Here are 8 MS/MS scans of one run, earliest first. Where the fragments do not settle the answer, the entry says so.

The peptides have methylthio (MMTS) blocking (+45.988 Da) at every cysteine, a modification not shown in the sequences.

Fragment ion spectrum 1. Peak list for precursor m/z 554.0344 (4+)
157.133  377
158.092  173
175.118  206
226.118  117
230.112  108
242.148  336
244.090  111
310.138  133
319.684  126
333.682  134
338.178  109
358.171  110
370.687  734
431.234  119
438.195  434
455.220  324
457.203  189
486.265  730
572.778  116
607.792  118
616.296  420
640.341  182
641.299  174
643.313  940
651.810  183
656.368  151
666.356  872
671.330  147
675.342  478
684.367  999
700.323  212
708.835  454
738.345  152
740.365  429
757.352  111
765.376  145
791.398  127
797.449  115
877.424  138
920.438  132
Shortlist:
  IRSEPTLNASSSDHKENSLK - probable
Source protein: Transcriptional activator of sulfur metabolism MET4 (MET4, P32389) | Protein positions: 526-545 | Organism: Saccharomyces cerevisiae
Peak identities: 244.09 internal EN | 333.68 b6-H2O++ | 486.27 b4 | 572.78 y10++ | 607.79 y11-NH3++ | 616.30 y11++ | 651.81 y12++ | 656.37 a6 | 666.36 b6-H2O | 684.37 b6 | 700.32 y13-NH3++ | 708.84 y13++ | 765.38 y14++ | 797.45 b7 | 920.44 y17-NH3++

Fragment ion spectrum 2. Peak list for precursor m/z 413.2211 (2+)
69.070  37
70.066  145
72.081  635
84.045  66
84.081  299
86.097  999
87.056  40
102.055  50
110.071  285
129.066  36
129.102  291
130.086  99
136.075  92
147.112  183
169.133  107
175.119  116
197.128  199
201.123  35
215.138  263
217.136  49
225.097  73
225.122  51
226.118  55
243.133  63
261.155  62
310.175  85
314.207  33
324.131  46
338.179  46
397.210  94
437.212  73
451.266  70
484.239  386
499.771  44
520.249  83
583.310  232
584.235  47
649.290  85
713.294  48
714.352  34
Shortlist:
  ELVSSYK - confident
Source protein: Midasin (MDN1, Q12019) | Protein positions: 3003-3009 | Organism: Saccharomyces cerevisiae
Peak identities: 72.08 imm. V | 84.05 imm. E-H2O | 84.08 imm. K-NH3 | 86.10 imm. L/I | 102.06 a1 | 129.10 y1-H2O | 130.09 y1-NH3 | 136.08 imm. Y | 147.11 y1 | 215.14 a2 | 225.12 b2-H2O | 243.13 b2 | 310.18 y2 | 314.21 a3 | 397.21 y3 | 484.24 y4 | 583.31 y5

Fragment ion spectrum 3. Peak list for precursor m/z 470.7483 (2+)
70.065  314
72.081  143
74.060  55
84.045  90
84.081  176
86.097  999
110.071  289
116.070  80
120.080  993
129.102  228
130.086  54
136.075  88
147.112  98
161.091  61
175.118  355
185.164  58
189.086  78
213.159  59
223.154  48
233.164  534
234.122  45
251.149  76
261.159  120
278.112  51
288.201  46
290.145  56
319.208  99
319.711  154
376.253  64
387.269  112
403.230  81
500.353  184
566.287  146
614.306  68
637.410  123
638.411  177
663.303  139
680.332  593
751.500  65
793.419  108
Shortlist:
  FLNYIDR - confident
Source protein: Valine amino-acid permease (BAP3, P41815) | Protein positions: 413-419 | Organism: Saccharomyces cerevisiae
Peak identities: 86.10 imm. L/I | 120.08 imm. F | 136.08 imm. Y | 175.12 y1 | 233.16 a2 | 261.16 b2 | 278.11 internal NY | 290.15 y2 | 403.23 y3 | 566.29 y4 | 663.30 y5-NH3 | 680.33 y5 | 793.42 y6

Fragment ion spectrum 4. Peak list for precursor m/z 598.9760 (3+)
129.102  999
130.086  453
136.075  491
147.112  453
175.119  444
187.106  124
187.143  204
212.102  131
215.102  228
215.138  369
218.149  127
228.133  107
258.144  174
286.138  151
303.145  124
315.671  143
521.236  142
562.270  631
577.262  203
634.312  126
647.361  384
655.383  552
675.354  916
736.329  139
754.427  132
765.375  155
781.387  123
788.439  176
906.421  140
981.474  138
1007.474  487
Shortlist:
  GRFSNIITSNKWDEK - probable
Source protein: Lysine-specific permease (LYP1, P32487) | Protein positions: 2-16 | Organism: Saccharomyces cerevisiae
Peak identities: 129.10 y1-H2O | 130.09 y1-NH3 | 147.11 y1 | 258.14 y2-H2O | 562.27 b5 | 577.26 y4 | 647.36 a6 | 675.35 b6 | 788.44 b7 | 906.42 y7 | 1007.47 y8

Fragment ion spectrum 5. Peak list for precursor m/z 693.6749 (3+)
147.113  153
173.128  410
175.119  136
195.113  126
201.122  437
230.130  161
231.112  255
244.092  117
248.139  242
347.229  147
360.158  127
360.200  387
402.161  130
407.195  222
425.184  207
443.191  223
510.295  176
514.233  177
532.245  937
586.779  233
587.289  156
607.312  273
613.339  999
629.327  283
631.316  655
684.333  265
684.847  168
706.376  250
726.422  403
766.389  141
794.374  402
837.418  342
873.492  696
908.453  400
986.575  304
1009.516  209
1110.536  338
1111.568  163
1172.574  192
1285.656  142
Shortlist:
  SKDIHIDTFDLYVGDGQR - probable
Source protein: Protein GCN20 (GCN20, P43535) | Protein positions: 196-213 | Organism: Saccharomyces cerevisiae
Peak identities: 175.12 y1 | 360.20 y3 | 514.23 y5-H2O | 532.25 y5 | 586.78 b10++ | 631.32 y6 | 794.37 y7 | 1172.57 b10 | 1285.66 b11

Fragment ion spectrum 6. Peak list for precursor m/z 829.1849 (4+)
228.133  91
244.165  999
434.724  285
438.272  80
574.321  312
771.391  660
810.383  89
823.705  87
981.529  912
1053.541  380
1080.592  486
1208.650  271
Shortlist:
  KPESISEPLVQPDYTMESQKVEQTVLIPK - possible
Peak identities: 228.13 internal VQ | 244.17 y2 | 434.72 b8++ | 438.27 internal PLVQ | 771.39 b7 | 981.53 b9 | 1053.54 y18++ | 1080.59 b10 | 1208.65 b11

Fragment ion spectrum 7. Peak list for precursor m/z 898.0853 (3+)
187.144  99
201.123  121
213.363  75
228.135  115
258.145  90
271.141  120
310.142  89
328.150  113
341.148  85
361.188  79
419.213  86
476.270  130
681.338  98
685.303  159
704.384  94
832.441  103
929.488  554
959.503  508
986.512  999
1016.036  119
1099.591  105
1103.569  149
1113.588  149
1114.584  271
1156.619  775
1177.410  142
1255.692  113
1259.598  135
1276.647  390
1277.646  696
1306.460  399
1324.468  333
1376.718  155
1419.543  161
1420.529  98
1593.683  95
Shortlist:
  YHFEDDEDWSIVGLGPQDLSIEK - probable
Source protein: ISWI one complex protein 4 (IOC4, Q04213) | Protein positions: 295-317 | Organism: Saccharomyces cerevisiae
Peak identities: 201.12 internal SI | 228.14 internal GLG | 258.15 y2-H2O | 476.27 y4 | 704.38 y6 | 832.44 y7 | 929.49 y8 | 986.51 y9 | 1099.59 y10 | 1156.62 y11 | 1255.69 y12 | 1306.46 b10-H2O | 1324.47 b10 | 1419.54 b11-H2O

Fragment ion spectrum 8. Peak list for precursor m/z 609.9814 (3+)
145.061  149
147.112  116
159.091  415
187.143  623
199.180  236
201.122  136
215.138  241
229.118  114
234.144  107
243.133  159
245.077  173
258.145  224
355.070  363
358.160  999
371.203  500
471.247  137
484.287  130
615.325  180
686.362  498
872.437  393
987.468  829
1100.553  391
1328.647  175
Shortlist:
  SGIIEDLIDWAMLHSK - confident
Source protein: Inorganic phosphate transporter PHO86 (PHO86, P46956) | Protein positions: 225-240 | Organism: Saccharomyces cerevisiae
Peak identities: 145.06 b2 | 147.11 y1 | 159.09 imm. W | 201.12 internal DL-CO | 215.14 internal IE-CO | 229.12 internal DL | 234.14 y2 | 243.13 internal IE | 245.08 internal ED | 258.15 b3 | 358.16 internal IED | 371.20 y3 | 484.29 y4 | 615.33 y5 | 686.36 y6 | 872.44 y7 | 987.47 y8 | 1100.55 y9 | 1328.65 y11

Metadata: The analysed material came from Saccharomyces cerevisiae. Recorded for this sample: material: whole cell lysate, affinity pulldown eluate; medium: YPD; time: mid-exponential phase. Peptides were produced with trypsin as the protease. MS/MS acquired on Q Exactive.